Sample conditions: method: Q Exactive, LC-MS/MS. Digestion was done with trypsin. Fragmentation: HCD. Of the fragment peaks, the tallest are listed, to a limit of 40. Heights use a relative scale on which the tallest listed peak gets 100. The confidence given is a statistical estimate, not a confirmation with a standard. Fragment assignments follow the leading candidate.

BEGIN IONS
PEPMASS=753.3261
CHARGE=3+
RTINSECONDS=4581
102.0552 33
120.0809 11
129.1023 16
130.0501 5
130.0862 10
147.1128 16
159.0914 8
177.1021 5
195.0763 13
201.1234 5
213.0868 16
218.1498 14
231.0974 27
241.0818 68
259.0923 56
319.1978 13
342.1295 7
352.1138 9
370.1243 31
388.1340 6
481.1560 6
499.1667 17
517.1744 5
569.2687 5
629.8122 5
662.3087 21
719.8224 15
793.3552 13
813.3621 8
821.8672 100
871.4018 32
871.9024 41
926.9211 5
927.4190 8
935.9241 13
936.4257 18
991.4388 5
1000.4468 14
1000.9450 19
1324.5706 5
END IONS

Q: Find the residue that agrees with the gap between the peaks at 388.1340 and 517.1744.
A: With a residue mass of 129.0426, glutamate (E) matches the gap of 129.0404.

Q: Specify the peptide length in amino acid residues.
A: Its length is 19 residues.

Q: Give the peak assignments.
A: 147.1128 = y(1) +K, 218.1498 = y(2) +A, 319.1978 = y(3) +T, 569.2687 = y(10)^2+, 662.3087 = y(11)^2+ +W, 719.8224 = y(12)^2+ +D, 793.3552 = y(13)^2+ +F, 821.8672 = y(14)^2+ +G, 871.4018 = y(15)^2+ +V, 935.9241 = y(16)^2+ +E, 1000.4468 = y(17)^2+ +E, 259.0923 = b(2) +EE, 388.1340 = b(3) +E, 517.1744 = b(4) +E, 129.1023 = y(1)-H2O, 130.0862 = y(1)-NH3, 201.1234 = y(2)-NH3, 926.9211 = y(16)-H2O^2+, 991.4388 = y(17)-H2O^2+, 241.0818 = b(2)-H2O, 370.1243 = b(3)-H2O, 499.1667 = b(4)-H2O, 102.0552 = a(1), 231.0974 = a(2), 120.0809 = F immonium, 159.0914 = W immonium, 871.9024 = y(15)^2+ 13C, 927.4190 = y(16)-H2O^2+ 13C, 936.4257 = y(16)^2+ 13C, 1000.9450 = y(17)^2+ 13C

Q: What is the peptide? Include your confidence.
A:
- EEEEVGFDWSDRNTNMTAK [secure]

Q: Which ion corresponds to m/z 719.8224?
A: m/z: 719.8224 | Ion: y(12)^2+ | Description: the last 12 residues (DWSDRNTNMTAK), charge 2+

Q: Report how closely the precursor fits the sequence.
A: theoretical_mz=753.3271; error=-1.3 ppm.